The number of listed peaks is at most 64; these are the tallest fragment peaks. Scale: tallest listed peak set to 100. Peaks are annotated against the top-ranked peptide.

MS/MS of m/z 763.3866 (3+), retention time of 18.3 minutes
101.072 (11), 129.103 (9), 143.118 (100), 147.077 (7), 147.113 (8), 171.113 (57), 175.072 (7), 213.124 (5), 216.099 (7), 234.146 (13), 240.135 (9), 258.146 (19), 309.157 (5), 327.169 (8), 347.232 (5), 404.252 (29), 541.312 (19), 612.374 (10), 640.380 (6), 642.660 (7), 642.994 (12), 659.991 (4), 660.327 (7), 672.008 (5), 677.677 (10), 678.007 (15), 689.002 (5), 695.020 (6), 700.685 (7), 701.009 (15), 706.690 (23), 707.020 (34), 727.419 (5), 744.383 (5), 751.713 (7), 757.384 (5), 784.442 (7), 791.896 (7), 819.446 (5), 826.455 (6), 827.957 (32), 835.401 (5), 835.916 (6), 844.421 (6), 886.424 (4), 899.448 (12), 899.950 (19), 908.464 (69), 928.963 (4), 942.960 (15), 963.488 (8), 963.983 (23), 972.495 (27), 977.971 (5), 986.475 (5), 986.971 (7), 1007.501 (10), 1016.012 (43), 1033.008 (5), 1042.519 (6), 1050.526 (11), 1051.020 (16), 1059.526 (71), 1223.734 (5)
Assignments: y1+ +K (147.113), y2+ +S (234.146), y3+ +L (347.232), y4+ +G (404.252), y5+ +H (541.312), y6+ +V (640.380), y7+ +W (826.455), y10+ +KRL (1223.734), y10++ (612.374), y12++ +TE (727.419), y13++ +N (784.442), y14++ +S (827.957), y16++ +Q[Deamidated]C[Carbamidomethyl] (972.495), y17++ +S (1016.012), y17+++ (677.677), y18++ +S (1059.526), y18+++ (706.690), y19+++ +L (744.383), b2+ +GL (171.113), b3+ +S (258.146), b16++ (942.960), y1-H2O+ (129.103), y14-NH3++ (819.446), y16-H2O++ (963.488), y16-NH3++ (963.983), y17-NH3++ (1007.501), y18-H2O++ (1050.526), y18-NH3++ (1051.020), b3-H2O+ (240.135), b4-H2O+ (327.169), a2+ (143.118), p-H2O+++ (757.384), internal SS-CO (147.077), internal SS (175.072), internal NT (216.099), y17+++ M+1 (678.007), y18+++ M+1 (707.020)
Plausible peptides: {"GLSSQ[Deamidated]C[Carbamidomethyl]SNTEKRLWVHGLSK": "75%", "GLSSQC[Carbamidomethyl]SN[Deamidated]TEKRLWVHGLSK": "20%"}
The fragments leave the site open.
Protein: Semenogelin-2 (SEMG2, Q02383); Protein positions: 154-173; Species: Homo sapiens; Measured neutral mass: 2287.138 Da

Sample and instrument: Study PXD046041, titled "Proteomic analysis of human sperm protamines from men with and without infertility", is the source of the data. Origin (species): Homo sapiens. Recorded for this sample: material: sperm; extract: acid-extracted protamines, gel bands of protamine 1 and 2. enzyme=trypsin. The measurements were made on Orbitrap Fusion Lumos.